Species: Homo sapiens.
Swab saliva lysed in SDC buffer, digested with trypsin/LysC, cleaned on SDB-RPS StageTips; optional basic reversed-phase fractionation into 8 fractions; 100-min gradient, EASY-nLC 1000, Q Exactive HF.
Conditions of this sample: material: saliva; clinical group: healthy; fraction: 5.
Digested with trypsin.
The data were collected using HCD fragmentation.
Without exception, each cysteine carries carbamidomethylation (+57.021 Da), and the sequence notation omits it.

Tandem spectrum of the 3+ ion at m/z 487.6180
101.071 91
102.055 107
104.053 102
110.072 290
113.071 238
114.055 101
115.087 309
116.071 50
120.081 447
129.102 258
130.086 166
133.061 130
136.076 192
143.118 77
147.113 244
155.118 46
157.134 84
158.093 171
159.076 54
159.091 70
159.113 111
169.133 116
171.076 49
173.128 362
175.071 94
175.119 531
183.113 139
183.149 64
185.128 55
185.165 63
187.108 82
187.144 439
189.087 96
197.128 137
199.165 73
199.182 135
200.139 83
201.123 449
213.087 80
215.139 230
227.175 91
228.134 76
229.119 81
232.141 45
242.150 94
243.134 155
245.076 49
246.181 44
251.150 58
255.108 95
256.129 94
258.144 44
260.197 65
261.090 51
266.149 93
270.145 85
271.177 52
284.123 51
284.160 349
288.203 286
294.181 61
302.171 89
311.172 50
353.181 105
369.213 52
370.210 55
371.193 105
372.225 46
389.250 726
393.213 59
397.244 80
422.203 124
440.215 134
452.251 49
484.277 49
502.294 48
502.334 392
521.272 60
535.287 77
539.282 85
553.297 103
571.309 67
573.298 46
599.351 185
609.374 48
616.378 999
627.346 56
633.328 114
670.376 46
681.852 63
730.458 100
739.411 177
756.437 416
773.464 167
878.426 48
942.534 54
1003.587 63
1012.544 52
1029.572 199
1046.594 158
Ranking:
1. ISTISSVR[+0.9840]NLTIR, probability 99%
PTMs: citrullination on R8 | Elemental formula: C62H113N19O21 | Precursor error: -2.5 ppm | Explained intensity: 52% | Bonds covered: 9 of 12 | Organism: Homo sapiens | Neutral mass: 1459.832 Da | Residues the ladder does not order: I1-S2, S5-V7
Fragment matches: 616.378: y5, 389.250: y3, 175.119: y1, 201.123: b2, 187.144: internal-TI-CO, 756.437: y6-NH3, 502.334: y4, 173.128: a2, 284.160: b3-H2O, 288.203: y2, 215.139: internal-TI, 1029.572: y9-NH3, 599.351: y5-NH3, 158.093: y1-NH3, 773.464: y6, 1046.594: y9, 183.113: b2-H2O, 197.128: internal-TI-H2O, 159.113: internal-SV-CO, 189.087: internal-ST, 175.071: internal-SS, 302.171: b3, 200.139: internal-NL-CO, 187.108: internal-SV, 397.244: b4-H2O, 228.134: internal-NL, 571.309: b6-H2O, 942.534: y8-NH3, 271.177: y2-NH3, 171.076: internal-ST-H2O, 484.277: b5-H2O, 670.376: b7-H2O, 372.225: y3-NH3